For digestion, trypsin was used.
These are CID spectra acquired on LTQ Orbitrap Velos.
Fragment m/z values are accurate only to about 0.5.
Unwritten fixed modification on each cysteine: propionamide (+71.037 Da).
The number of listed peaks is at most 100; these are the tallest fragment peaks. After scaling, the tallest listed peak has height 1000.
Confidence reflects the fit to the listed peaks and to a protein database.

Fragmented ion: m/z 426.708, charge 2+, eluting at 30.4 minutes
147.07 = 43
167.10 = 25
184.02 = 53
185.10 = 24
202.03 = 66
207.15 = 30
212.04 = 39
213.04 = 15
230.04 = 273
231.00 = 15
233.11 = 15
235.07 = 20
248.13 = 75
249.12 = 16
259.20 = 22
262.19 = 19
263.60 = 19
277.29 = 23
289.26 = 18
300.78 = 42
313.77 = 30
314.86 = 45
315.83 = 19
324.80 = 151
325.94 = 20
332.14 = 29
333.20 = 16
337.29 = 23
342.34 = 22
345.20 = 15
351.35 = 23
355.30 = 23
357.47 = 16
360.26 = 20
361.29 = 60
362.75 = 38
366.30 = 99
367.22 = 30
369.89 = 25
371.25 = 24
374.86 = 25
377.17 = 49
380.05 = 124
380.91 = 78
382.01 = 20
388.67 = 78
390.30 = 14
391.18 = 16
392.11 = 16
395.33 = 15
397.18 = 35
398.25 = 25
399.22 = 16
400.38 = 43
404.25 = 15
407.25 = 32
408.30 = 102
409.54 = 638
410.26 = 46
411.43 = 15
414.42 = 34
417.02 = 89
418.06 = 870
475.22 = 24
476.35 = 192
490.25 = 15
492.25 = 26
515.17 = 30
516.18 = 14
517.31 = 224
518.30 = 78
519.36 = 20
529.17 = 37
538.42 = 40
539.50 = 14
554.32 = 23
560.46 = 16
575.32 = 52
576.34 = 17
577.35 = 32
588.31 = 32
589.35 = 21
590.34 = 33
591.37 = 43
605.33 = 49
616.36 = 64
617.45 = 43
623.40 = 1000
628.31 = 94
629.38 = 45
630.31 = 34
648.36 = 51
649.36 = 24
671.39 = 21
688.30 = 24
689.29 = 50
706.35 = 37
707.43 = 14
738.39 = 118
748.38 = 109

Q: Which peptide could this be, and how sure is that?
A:
  NDFDLTK (firm, 99%)

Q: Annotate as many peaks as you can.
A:
y1 147.07
y2 248.13
y3 361.29
y4 476.35
y5 623.40
y6 738.39
b2 230.04
b3 377.17
b4 492.25
b6 706.35
b2-H2O 212.04
b4-NH3 475.22
b5-NH3 588.31
b6-H2O 688.30
b6-NH3 689.29
parent-H2O 2+ 418.06
b6 13C 707.43

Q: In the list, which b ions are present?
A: b2, b3, b4 and b6.